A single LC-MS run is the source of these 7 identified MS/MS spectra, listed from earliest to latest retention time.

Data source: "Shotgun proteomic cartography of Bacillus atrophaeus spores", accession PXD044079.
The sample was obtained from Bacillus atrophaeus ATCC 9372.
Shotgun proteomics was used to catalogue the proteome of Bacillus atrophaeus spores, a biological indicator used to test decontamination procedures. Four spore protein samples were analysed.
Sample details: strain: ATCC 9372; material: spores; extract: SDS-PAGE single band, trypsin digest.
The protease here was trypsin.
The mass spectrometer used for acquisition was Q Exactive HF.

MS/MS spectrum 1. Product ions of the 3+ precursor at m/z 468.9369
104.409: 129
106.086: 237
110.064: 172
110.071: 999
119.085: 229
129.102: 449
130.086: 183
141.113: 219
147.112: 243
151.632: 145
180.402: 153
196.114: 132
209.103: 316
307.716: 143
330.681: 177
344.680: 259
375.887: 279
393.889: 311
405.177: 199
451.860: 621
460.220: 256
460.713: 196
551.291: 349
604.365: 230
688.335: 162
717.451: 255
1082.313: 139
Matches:
  HAGLTAHIVKTEK	90%
Calculated mass: 1403.7885 Da
Precursor mass error: +0.3 ppm
Source protein: Metalloprotease (BATR1942_06230, A0ABM5LWT2)
Position in protein: 11-23
Stretches of unproven order: H1-A2, G3-A6, V9-E12
Assignments:
104.409: 129 ?
106.086: 237 ?
110.064: 172 ?
110.071: 999 imm. H
119.085: 229 ?
129.102: 449 y1-H2O
130.086: 183 y1-NH3
141.113: 219 ?
147.112: 243 y1
151.632: 145 ?
180.402: 153 ?
196.114: 132 ?
209.103: 316 b2
307.716: 143 ?
330.681: 177 ?
344.680: 259 b7 2+
375.887: 279 ?
393.889: 311 ?
405.177: 199 ?
451.860: 621 ?
460.220: 256 ?
460.713: 196 ?
551.291: 349 b6
604.365: 230 y5
688.335: 162 ?
717.451: 255 y6
1082.313: 139 ?

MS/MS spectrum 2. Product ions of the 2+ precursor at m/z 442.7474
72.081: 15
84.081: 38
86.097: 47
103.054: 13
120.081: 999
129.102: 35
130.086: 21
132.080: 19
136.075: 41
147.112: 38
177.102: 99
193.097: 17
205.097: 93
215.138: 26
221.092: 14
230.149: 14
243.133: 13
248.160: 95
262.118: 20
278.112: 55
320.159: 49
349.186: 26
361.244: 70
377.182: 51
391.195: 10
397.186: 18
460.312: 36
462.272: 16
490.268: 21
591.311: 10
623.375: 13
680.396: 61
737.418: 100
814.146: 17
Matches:
  FGGYVLTK	99%
Calculated mass: 883.4804 Da
Precursor mass error: -0.1 ppm
Source protein: Phosphoglucosamine mutase (glmM, A0ABN3ZIP0)
Position in protein: 29-36
Stretches of unproven order: none
Assignments:
72.081: 15 imm. V
84.081: 38 imm. K-NH3
86.097: 47 imm. L/I
103.054: 13 ?
120.081: 999 imm. F
129.102: 35 y1-H2O
130.086: 21 y1-NH3
132.080: 19 ?
136.075: 41 imm. Y
147.112: 38 y1
177.102: 99 a2
193.097: 17 int(GY-CO)
205.097: 93 b2
215.138: 26 int(LT)
221.092: 14 int(GY)
230.149: 14 y2-H2O
243.133: 13 ?
248.160: 95 y2
262.118: 20 b3
278.112: 55 int(GGY)
320.159: 49 int(GYV)
349.186: 26 ?
361.244: 70 y3
377.182: 51 int(GGYV)
391.195: 10 ?
397.186: 18 ?
460.312: 36 y4
462.272: 16 ?
490.268: 21 ?
591.311: 10 ?
623.375: 13 y5
680.396: 61 y6
737.418: 100 y7
814.146: 17 ?

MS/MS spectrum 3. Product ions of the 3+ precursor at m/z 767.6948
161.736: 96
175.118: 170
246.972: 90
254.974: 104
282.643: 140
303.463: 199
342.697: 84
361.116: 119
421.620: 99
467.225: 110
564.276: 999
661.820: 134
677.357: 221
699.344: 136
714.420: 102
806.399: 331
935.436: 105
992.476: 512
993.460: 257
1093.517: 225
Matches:
  IKDGTYGIC(+57.02)EATGEEIPYER	90%
Calculated mass: 2300.0631 Da
Precursor mass error: -0.2 ppm
Source protein: General stress protein (BATR1942_08305, A0ABM5LXG7)
Position in protein: 103-122
Stretches of unproven order: I1-A11, Y18-E19
Assignments:
161.736: 96 ?
175.118: 170 y1
246.972: 90 ?
254.974: 104 ?
282.643: 140 y4 2+
303.463: 199 ?
342.697: 84 ?
361.116: 119 int(C(+57.02)EA)
421.620: 99 ?
467.225: 110 y3
564.276: 999 y4
661.820: 134 ?
677.357: 221 y5
699.344: 136 ?
714.420: 102 ?
806.399: 331 y6
935.436: 105 y7
992.476: 512 y8
993.460: 257 ?
1093.517: 225 y9

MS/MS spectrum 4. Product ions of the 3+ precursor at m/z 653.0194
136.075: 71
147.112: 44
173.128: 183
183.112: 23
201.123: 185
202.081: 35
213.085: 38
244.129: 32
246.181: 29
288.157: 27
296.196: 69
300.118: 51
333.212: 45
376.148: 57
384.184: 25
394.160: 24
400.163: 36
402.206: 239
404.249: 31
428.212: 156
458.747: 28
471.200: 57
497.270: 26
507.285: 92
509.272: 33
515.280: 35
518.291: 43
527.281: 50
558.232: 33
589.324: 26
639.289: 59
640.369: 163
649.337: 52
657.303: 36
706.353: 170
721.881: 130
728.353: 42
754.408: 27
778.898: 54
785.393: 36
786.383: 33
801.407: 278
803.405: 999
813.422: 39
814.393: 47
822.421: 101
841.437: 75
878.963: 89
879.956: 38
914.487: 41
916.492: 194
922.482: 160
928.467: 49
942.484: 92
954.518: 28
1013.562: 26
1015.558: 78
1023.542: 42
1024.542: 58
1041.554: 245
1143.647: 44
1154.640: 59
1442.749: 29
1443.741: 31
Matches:
  ISISNPSDKVLPGMNASVK	99%
Calculated mass: 1956.0350 Da
Precursor mass error: +0.7 ppm
Source protein: YhbJ (BATR1942_02100, A0ABN3Z641)
Position in protein: 189-207
Stretches of unproven order: P6-D8
Assignments:
136.075: 71 ?
147.112: 44 y1
173.128: 183 a2
183.112: 23 b2-H2O
201.123: 185 b2
202.081: 35 int(SN)
213.085: 38 ?
244.129: 32 int(DK)
246.181: 29 y2
288.157: 27 int(SIS)
296.196: 69 b3-H2O
300.118: 51 int(PSD)
333.212: 45 y3
376.148: 57 ?
384.184: 25 ?
394.160: 24 ?
400.163: 36 int(PGMN)
402.206: 239 y8 2+
404.249: 31 y4
428.212: 156 int(PSDK)
458.747: 28 y9 2+
471.200: 57 int(PGMNA)
497.270: 26 b5-H2O
507.285: 92 ?
509.272: 33 ?
515.280: 35 b5
518.291: 43 y5
527.281: 50 int(PSDKV)
558.232: 33 int(PGMNAS)
589.324: 26 ?
639.289: 59 ?
640.369: 163 int(PSDKVL)
649.337: 52 y6
657.303: 36 ?
706.353: 170 y7
721.881: 130 y14 2+
728.353: 42 ?
754.408: 27 ?
778.898: 54 y15 2+
785.393: 36 y8-H2O
786.383: 33 y8-NH3
801.407: 278 ?
803.405: 999 y8
813.422: 39 y16-H2O 2+
814.393: 47 b8
822.421: 101 y16 2+
841.437: 75 ?
878.963: 89 y17 2+
879.956: 38 ?
914.487: 41 a9
916.492: 194 y9
922.482: 160 y18 2+
928.467: 49 ?
942.484: 92 b9
954.518: 28 ?
1013.562: 26 a10
1015.558: 78 y10
1023.542: 42 b10-H2O
1024.542: 58 ?
1041.554: 245 b10
1143.647: 44 y11
1154.640: 59 b11
1442.749: 29 y14
1443.741: 31 y14 M+1

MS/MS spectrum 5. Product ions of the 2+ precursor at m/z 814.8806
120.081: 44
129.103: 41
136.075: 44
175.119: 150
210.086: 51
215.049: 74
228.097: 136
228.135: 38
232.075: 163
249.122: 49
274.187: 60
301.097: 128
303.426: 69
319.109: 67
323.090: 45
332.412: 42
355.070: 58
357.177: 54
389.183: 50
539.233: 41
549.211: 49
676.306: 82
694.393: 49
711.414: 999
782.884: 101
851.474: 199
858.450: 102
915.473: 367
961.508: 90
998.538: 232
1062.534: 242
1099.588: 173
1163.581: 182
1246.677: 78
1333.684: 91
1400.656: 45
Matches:
  AC(+57.02)SFTFGM(+15.99)PPAATVR	99%
Calculated mass: 1627.7487 Da
Precursor mass error: -1.2 ppm
Source protein: Probable nitronate monooxygenase (BATR1942_13470, A0ABN3ZDC5)
Position in protein: 124-138
Stretches of unproven order: A1-C2, P9-T13
Assignments:
120.081: 44 imm. F
129.103: 41 ?
136.075: 44 ?
175.119: 150 y1
210.086: 51 ?
215.049: 74 ?
228.097: 136 ?
228.135: 38 ?
232.075: 163 b2
249.122: 49 int(FT)
274.187: 60 y2
301.097: 128 b3-H2O
303.426: 69 ?
319.109: 67 b3
323.090: 45 ?
332.412: 42 ?
355.070: 58 ?
357.177: 54 ?
389.183: 50 ?
539.233: 41 ?
549.211: 49 b5-H2O
676.306: 82 ?
694.393: 49 y7-NH3
711.414: 999 y7
782.884: 101 precursor-CH4SO 2+
851.474: 199 y9-CH4SO
858.450: 102 y8
915.473: 367 y9
961.508: 90 ?
998.538: 232 y10-CH4SO
1062.534: 242 y10
1099.588: 173 y11-CH4SO
1163.581: 182 y11
1246.677: 78 ?
1333.684: 91 y13-CH4SO
1400.656: 45 ?

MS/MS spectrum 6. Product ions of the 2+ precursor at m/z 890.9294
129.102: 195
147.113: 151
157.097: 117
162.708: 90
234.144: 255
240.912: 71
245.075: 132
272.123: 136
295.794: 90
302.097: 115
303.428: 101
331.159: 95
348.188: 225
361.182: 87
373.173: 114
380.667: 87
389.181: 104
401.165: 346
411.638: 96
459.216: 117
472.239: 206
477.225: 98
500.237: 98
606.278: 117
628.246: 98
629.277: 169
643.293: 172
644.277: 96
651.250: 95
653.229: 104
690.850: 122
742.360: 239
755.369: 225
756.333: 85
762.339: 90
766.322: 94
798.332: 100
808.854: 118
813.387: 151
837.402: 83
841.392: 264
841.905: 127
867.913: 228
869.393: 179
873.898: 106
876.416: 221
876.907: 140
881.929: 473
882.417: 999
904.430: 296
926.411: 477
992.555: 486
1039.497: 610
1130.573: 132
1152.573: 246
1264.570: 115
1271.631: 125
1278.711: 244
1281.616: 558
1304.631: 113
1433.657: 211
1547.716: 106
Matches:
  AANGLSEVYSWLEEGR	90%
Calculated mass: 1779.8428 Da
Precursor mass error: +0.8 ppm
Source protein: Nuclease SbcCD subunit D (sbcD, A0ABM5LUY1)
Position in protein: 283-298
Stretches of unproven order: A1-E7, S10-E13, E14-R16
Assignments:
129.102: 195 ?
147.113: 151 ?
157.097: 117 ?
162.708: 90 ?
234.144: 255 ?
240.912: 71 ?
245.075: 132 ?
272.123: 136 ?
295.794: 90 ?
302.097: 115 ?
303.428: 101 ?
331.159: 95 ?
348.188: 225 ?
361.182: 87 y3
373.173: 114 ?
380.667: 87 ?
389.181: 104 ?
401.165: 346 ?
411.638: 96 ?
459.216: 117 ?
472.239: 206 ?
477.225: 98 ?
500.237: 98 ?
606.278: 117 ?
628.246: 98 ?
629.277: 169 ?
643.293: 172 b7
644.277: 96 ?
651.250: 95 ?
653.229: 104 ?
690.850: 122 ?
742.360: 239 b8
755.369: 225 ?
756.333: 85 ?
762.339: 90 ?
766.322: 94 ?
798.332: 100 ?
808.854: 118 ?
813.387: 151 ?
837.402: 83 ?
841.392: 264 ?
841.905: 127 ?
867.913: 228 ?
869.393: 179 ?
873.898: 106 ?
876.416: 221 y7
876.907: 140 ?
881.929: 473 precursor-H2O 2+
882.417: 999 precursor-NH3 2+
904.430: 296 ?
926.411: 477 ?
992.555: 486 ?
1039.497: 610 y8
1130.573: 132 ?
1152.573: 246 ?
1264.570: 115 ?
1271.631: 125 ?
1278.711: 244 ?
1281.616: 558 ?
1304.631: 113 ?
1433.657: 211 ?
1547.716: 106 ?

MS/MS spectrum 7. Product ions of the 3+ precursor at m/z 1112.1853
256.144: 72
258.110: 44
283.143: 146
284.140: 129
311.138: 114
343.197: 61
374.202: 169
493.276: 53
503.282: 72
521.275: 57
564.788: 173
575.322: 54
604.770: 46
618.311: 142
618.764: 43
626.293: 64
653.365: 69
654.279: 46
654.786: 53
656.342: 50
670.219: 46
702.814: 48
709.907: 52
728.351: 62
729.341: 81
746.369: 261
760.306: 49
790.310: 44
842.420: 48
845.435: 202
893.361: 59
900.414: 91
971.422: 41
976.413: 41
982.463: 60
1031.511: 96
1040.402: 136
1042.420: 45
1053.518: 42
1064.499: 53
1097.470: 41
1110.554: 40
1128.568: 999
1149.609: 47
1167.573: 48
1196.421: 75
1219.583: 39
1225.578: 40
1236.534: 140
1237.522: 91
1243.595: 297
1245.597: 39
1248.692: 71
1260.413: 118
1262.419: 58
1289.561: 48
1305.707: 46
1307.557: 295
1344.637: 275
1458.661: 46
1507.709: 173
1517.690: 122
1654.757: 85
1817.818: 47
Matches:
  AEGIFMDEM(+15.99)PVAPIYFYTDPWVQDENLK	85%
  AEGIFM(+15.99)DEMPVAPIYFYTDPWVQDENLK	10%
Calculated mass: 3333.5250 Da
Precursor mass error: +2.7 ppm
Source protein: Oligopeptide ABC transporter (Binding lipoprotein) (BATR1942_03350, A0ABM5LUU7)
Position in protein: 500-527
Stretches of unproven order: A1-G3, I4-E8, P10-V11, P13-I14, E25-K28
Assignments (first sequence):
256.144: 72 int(PW-CO)
258.110: 44 b3
283.143: 146 int(YF-CO)
284.140: 129 int(PW)
311.138: 114 int(YF)
343.197: 61 ?
374.202: 169 ?
493.276: 53 ?
503.282: 72 y4
521.275: 57 int(PIYF)
564.788: 173 y9 2+
575.322: 54 ?
604.770: 46 ?
618.311: 142 y5
618.764: 43 ?
626.293: 64 int(PWVQD)
653.365: 69 ?
654.279: 46 ?
654.786: 53 ?
656.342: 50 ?
670.219: 46 ?
702.814: 48 ?
709.907: 52 ?
728.351: 62 y6-H2O
729.341: 81 y6-NH3
746.369: 261 y6
760.306: 49 ?
790.310: 44 ?
842.420: 48 ?
845.435: 202 y7
893.361: 59 b8
900.414: 91 y14-H2O 2+
971.422: 41 ?
976.413: 41 b9-CH4SO
982.463: 60 ?
1031.511: 96 y8
1040.402: 136 b9
1042.420: 45 ?
1053.518: 42 ?
1064.499: 53 ?
1097.470: 41 ?
1110.554: 40 y9-H2O
1128.568: 999 y9
1149.609: 47 ?
1167.573: 48 ?
1196.421: 75 ?
1219.583: 39 ?
1225.578: 40 y10-H2O
1236.534: 140 b11
1237.522: 91 ?
1243.595: 297 y10
1245.597: 39 ?
1248.692: 71 ?
1260.413: 118 ?
1262.419: 58 ?
1289.561: 48 b12-H2O
1305.707: 46 ?
1307.557: 295 b12
1344.637: 275 y11
1458.661: 46 ?
1507.709: 173 y12
1517.690: 122 b14
1654.757: 85 y13
1817.818: 47 y14